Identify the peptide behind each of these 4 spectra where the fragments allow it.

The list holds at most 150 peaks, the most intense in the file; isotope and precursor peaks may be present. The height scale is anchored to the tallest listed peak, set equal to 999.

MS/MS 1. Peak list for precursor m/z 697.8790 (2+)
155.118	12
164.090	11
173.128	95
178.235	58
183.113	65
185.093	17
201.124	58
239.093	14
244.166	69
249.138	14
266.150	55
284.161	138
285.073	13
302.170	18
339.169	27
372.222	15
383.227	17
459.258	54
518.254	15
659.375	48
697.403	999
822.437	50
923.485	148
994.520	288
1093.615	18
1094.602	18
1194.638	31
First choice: no peptide assigned
Measured neutral mass: 1393.743 Da

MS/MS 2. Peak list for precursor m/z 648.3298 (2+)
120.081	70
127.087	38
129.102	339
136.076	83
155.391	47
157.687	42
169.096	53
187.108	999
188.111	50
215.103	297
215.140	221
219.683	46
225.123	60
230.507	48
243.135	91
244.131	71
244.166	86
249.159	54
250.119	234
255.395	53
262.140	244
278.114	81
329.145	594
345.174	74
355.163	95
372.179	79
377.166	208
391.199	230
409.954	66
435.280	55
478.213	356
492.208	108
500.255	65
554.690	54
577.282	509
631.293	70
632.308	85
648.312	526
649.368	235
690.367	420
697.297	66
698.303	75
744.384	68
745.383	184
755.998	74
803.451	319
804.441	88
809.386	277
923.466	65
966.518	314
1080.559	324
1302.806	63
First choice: none found
Measured neutral mass: 1294.645 Da

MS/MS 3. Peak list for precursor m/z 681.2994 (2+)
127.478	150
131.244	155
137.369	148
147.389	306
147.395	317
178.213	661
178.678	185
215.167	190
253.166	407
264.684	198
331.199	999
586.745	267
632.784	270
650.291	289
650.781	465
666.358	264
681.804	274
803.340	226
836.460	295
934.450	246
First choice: not identified
Measured neutral mass: 1360.584 Da

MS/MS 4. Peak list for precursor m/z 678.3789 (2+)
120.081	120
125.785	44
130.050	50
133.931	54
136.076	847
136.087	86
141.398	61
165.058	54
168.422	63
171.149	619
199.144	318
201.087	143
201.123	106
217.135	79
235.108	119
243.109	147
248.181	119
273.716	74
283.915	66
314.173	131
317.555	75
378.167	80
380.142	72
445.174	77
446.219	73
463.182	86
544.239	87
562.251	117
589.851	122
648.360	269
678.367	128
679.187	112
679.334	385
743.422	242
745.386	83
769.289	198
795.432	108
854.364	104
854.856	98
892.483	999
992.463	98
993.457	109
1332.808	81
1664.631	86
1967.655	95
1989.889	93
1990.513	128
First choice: no peptide assigned
Measured neutral mass: 1354.743 Da

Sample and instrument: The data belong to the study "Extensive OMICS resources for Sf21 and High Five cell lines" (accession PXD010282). Species in the dataset: Spodoptera frugiperda and Trichoplusia ni. Cleaved with trypsin. Fragments with a clear isotope pattern were recalculated as singly charged ions.